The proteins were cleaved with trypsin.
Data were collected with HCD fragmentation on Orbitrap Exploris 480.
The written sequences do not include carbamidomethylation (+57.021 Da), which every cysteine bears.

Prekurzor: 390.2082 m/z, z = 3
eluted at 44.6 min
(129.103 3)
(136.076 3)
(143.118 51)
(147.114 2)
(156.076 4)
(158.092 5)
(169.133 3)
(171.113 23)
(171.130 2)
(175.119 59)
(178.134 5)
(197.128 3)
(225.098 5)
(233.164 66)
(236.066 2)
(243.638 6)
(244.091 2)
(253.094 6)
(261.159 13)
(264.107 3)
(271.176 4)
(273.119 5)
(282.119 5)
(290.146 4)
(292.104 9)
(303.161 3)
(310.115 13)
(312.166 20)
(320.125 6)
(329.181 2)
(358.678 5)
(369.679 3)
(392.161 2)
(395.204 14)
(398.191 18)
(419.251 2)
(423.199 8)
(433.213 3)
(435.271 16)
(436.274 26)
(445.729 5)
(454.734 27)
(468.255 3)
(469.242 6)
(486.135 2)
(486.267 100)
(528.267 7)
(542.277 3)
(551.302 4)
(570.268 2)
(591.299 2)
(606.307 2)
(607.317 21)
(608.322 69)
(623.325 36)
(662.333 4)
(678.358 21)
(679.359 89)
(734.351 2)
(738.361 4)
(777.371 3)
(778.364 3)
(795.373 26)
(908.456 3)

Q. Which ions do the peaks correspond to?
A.
143.118: int LG-CO
158.092: y1-NH3
169.133: int PV-CO
171.113: int LG
175.119: y1
197.128: int PV
225.098: int DH-CO
233.164: a2
243.638: y4 2+
253.094: int DH
261.159: b2
273.119: y2-NH3
290.146: y2
303.161: y5-H2O 2+
310.115: int GDH
312.166: y5 2+
369.679: y6 2+
398.191: y7 2+
423.199: int LGDH
445.729: y8-H2O 2+
454.734: y8 2+
468.255: y4-H2O
469.242: y4-NH3
486.267: y4
528.267: y9 2+
623.325: y5
777.371: y7-H2O
795.373: y7
908.456: y8

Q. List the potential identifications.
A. IFLGDHPVDR
Estimated probability: 99%
Alternative assignments: none